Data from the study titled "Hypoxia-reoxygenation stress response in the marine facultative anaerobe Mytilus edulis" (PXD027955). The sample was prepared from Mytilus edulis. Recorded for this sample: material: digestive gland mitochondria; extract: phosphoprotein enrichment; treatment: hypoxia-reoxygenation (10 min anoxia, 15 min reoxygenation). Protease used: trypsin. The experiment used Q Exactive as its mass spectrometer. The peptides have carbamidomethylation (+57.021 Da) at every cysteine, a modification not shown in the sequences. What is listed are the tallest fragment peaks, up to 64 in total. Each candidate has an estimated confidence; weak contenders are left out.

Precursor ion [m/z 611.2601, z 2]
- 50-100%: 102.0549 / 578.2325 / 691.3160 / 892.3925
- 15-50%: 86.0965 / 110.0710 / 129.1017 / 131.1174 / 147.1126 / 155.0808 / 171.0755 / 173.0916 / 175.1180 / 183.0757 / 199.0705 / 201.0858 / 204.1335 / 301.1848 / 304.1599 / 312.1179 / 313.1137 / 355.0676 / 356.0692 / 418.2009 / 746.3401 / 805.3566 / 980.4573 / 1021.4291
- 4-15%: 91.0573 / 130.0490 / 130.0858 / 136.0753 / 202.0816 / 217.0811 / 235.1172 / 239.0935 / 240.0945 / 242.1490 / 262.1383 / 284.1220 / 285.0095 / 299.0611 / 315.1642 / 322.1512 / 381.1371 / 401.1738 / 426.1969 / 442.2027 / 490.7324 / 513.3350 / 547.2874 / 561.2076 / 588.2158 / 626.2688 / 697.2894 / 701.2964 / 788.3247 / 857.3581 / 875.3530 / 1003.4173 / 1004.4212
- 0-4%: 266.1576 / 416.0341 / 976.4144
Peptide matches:
* EAESNLCNER - secure
Mods: only the fixed ones
Chemical formula: C46H76N16O21S
Calculated mass: 1220.5092 Da
Precursor error: -2.9 ppm
Intensity explained: 59%
Bond coverage: 8 of 9
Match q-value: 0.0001
Organism: Mytilus edulis
Residues the ladder does not order: E1-A2
Peak identities:
175.1180 → y1
304.1599 → y2
418.2009 → y3
578.2325 → y4
691.3160 → y5
805.3566 → y6
892.3925 → y7
1021.4291 → y8
201.0858 → b2
401.1738 → y3-17
561.2076 → y4-17
788.3247 → y6-17
1003.4173 → y8-18
183.0757 → b2-18
312.1179 → b3-18
626.2688 → b6-18
102.0549 → a1
173.0916 → a2
199.0705 → int(ES-18)
202.0816 → int(SN)
217.0811 → int(ES)
315.1642 → int(SNL)
86.0965 → imm(L/I)
1004.4212 → y8-18 isotope